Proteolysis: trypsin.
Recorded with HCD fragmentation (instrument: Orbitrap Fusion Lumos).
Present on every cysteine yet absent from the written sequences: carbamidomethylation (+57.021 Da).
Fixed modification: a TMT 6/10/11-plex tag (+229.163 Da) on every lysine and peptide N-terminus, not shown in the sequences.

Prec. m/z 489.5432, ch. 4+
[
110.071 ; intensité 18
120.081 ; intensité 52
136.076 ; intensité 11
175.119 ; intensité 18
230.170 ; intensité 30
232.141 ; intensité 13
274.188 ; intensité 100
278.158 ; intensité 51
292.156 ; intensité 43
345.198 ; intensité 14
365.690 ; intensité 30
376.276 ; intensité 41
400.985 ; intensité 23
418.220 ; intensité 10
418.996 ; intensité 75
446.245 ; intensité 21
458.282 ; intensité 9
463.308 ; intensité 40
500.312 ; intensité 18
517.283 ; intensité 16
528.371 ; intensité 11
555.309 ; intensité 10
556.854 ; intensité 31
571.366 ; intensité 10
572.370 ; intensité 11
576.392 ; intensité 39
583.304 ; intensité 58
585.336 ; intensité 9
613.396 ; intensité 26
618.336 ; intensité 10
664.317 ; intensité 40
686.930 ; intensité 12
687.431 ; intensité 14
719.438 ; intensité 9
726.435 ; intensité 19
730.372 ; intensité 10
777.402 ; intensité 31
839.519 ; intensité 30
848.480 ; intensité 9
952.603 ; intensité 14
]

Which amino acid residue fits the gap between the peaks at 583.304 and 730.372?
A residue mass of 147.068, that of phenylalanine (F), matches the observed gap of 147.068.

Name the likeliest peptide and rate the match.
  DTHFILGKPVDVR (high, 99%)

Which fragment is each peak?
y1+ +R (175.119) | y2+ +V (274.188) | y5+ +PVD (585.336) | y7++ +GK (500.312) | y8++ +L (556.854) | y9++ +I (613.396) | y10++ +F (686.930) | b1+ +D (345.198) | b2+ +T (446.245) | b3+ +H (583.304) | b3++ (292.156) | b4+ +F (730.372) | b4++ (365.690) | a3+ (555.309) | int. LGK (528.371) | immonium H (110.071) | immonium F (120.081) | intact tag (230.170) | y10++ 13C (687.431)

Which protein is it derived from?
RNA-binding protein 1 (RBP1, Q9C652), residues 66 to 78; it is shared, with other genes numbering 4.